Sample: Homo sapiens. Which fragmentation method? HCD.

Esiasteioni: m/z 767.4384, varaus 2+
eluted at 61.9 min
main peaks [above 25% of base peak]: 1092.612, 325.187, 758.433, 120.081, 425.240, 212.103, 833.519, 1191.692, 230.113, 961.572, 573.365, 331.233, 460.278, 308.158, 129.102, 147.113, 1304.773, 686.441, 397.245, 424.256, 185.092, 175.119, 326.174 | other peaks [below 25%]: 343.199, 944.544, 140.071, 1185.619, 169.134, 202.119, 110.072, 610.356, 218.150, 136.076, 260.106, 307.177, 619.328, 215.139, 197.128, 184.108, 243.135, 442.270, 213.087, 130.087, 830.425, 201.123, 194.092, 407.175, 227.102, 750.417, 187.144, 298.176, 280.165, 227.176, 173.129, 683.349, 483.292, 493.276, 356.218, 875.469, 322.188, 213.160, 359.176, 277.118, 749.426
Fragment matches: y1 at 147.113, y2 at 218.150, y3 at 331.233, y4 at 460.278, y5 at 573.365, y6 at 686.441, y7 at 833.519, y8 at 961.572, y9 at 1092.612, y10 at 1191.692, y11 at 1304.773, b2 at 230.113, b3 at 343.199, b4 at 442.270, y1-H2O at 129.102, y1-NH3 at 130.087, y2-NH3 at 201.123, y8-NH3 at 944.544, b2-H2O at 212.103, b2-NH3 at 213.087, b3-H2O at 325.187, b3-NH3 at 326.174, b4-H2O at 424.256, b4-NH3 at 425.240, b6-H2O at 683.349, b7-H2O at 830.425, b10-H2O at 1185.619, a2 at 202.119, p-H2O²⁺ at 758.433, int TI-CO at 187.144, int TI-H2O at 197.128, int IV at 213.160, int TI at 215.139, int IL at 227.176, int LE at 243.135, int MQ at 260.106, int ILE at 356.218, int VMQ at 359.176, int MQF at 407.175, immonium F at 120.081
Putative peptide: QTIVMQFILELAK
Match probability: 99%
Mods: none
Calculated monoisotopic mass: 1532.8636 Da
Precursor mass error: -0.9 ppm
Matched intensity: 76%
Bond coverage: 11 of 12
Protein: Hsp90 co-chaperone Cdc37 (CDC37, Q16543)
Protein's organism: Homo sapiens